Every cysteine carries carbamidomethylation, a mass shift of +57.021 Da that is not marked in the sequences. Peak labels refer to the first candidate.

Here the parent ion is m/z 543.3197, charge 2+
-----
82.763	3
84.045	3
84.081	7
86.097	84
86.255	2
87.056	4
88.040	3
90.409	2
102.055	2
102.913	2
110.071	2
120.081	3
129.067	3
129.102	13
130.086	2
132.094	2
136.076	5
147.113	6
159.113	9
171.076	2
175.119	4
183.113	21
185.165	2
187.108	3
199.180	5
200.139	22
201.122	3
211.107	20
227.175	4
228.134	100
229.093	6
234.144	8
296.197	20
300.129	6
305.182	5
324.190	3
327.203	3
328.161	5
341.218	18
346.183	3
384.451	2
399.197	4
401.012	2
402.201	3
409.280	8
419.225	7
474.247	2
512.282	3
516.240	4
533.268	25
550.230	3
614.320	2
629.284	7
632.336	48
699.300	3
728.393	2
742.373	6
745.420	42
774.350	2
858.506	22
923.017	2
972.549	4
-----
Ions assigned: 147.11: y1 +K, 234.14: y2 +S, 305.18: y3 +A, 419.23: y4 +N, 533.27: y5 +N, 632.34: y6 +V, 745.42: y7 +L, 858.51: y8 +I, 972.55: y9 +N, 228.13: b2 +LN, 341.22: b3 +I, 129.10: y1-H2O, 130.09: y1-NH3, 402.20: y4-NH3, 516.24: y5-NH3, 614.32: y6-H2O, 728.39: y7-NH3, 211.11: b2-NH3, 324.19: b3-NH3, 200.14: a2, 199.18: IL-CO internal, 227.18: IL internal, 229.09: NN internal, 300.13: NNA internal, 327.20: LVN internal, 328.16: VNN internal, 399.20: VNNA internal, 84.08: imm. K-NH3, 86.10: imm. L/I, 87.06: imm. N
Sequence: LNILVNNASK (99%)
Modified residues: none | Molecular formula: C47H84N14O15 | Calculated monoisotopic mass: 1084.6241 Da | Bond coverage: 9 of 9 | Protein: Oxidoreductase (ASPBRDRAFT_176417, A0A1L9UMG6) | Neutral mass: 1084.625 Da | Order not shown by the fragments: none

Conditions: The biological material was derived from Aspergillus brasiliensis CBS 101740. The sample: strain: CBS 101740; material: conidia; treatment: pulsed light; dose: 1.24 J/cm2. Protease used: trypsin. Acquisition instrument: Q Exactive HF.